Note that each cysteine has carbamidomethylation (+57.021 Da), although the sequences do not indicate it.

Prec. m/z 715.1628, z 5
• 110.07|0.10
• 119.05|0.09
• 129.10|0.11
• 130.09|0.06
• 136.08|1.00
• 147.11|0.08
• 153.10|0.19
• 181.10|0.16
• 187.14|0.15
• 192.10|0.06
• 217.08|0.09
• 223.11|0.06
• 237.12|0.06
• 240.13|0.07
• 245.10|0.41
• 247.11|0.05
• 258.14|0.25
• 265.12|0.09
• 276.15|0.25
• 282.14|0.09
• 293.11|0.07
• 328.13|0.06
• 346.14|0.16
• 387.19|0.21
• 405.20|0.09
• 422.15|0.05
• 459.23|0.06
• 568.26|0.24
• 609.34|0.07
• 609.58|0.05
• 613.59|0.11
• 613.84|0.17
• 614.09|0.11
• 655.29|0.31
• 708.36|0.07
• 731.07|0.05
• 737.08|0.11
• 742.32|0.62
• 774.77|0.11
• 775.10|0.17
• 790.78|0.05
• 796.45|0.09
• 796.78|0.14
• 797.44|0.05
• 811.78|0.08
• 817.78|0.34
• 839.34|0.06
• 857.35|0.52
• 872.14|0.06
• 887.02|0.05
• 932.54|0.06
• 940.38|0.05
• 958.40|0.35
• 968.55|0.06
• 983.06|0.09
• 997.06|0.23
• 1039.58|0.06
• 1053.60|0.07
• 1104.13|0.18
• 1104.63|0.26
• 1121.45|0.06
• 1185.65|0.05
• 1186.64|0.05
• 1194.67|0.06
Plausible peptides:
1. PM(+15.99)TLGYWNIRGLAHSIRLLLEYTDSSYEEK: 90%
PTMs: oxidation on M2
Calculated monoisotopic mass: 3570.7817 Da
From protein: Glutathione S-transferase Mu 2 (GSTM2, P28161)
Neutral mass: 3570.778 Da
Marked peaks: 110.07 [immonium H], 129.10 [y1-H2O], 130.09 [y1-NH3], 136.08 [immonium Y], 147.11 [y1], 181.10 [b2-CH4SO], 217.08 [int. TD], 237.12 [int. YT-CO], 245.10 [b2], 247.11 [int. YT-H2O], 258.14 [y2-H2O], 265.12 [int. YT], 276.15 [y2], 282.14 [b3-CH4SO], 293.11 [int. EY], 328.13 [b3-H2O], 346.14 [b3], 387.19 [y3-H2O], 405.20 [y3], 422.15 [int. YEE], 459.23 [b4], 568.26 [y4], 655.29 [y5], 737.08 [b19^3], 742.32 [y6], 774.77 [b20^3], 775.10 [b20^3 M+1], 817.78 [b21^3], 839.34 [y7-H2O], 857.35 [y7], 872.14 [b22^3], 958.40 [y8]

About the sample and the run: The sample originates from Homo sapiens. Proteins were proteolysed with trypsin. Ions fragmented via HCD.